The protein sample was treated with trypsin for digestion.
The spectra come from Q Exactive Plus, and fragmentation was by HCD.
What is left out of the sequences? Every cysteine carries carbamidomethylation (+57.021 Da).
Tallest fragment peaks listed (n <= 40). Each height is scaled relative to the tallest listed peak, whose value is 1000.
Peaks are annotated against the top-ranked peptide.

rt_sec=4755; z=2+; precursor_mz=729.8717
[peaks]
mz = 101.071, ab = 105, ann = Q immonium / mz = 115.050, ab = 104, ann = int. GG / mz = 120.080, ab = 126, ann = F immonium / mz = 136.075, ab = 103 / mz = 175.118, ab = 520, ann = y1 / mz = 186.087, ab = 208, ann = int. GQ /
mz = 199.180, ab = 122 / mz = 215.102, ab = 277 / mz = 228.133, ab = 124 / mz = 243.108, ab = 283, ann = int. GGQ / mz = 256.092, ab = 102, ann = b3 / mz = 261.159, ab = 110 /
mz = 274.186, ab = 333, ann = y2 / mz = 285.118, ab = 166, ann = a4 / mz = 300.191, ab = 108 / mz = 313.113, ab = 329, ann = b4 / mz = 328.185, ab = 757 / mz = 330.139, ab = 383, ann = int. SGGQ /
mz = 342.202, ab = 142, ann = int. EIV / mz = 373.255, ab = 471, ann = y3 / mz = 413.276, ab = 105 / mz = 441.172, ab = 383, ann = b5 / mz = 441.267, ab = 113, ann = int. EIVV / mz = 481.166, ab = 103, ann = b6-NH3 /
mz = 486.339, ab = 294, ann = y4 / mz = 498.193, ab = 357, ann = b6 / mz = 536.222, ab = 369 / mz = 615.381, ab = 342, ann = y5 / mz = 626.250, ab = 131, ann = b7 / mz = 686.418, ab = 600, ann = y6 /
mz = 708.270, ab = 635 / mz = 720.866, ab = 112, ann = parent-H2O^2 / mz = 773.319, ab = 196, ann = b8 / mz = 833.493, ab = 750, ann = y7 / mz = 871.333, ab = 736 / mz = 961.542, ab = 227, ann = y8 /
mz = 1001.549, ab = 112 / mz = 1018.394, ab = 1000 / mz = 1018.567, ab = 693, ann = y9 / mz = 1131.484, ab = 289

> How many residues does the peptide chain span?
The peptide has 14 residues.

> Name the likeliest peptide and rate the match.
[Gln->pyro-Glu]-QSGGQGQFAEIVVR - high, 99%

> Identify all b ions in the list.
b3, b4, b5, b6, b7 and b8.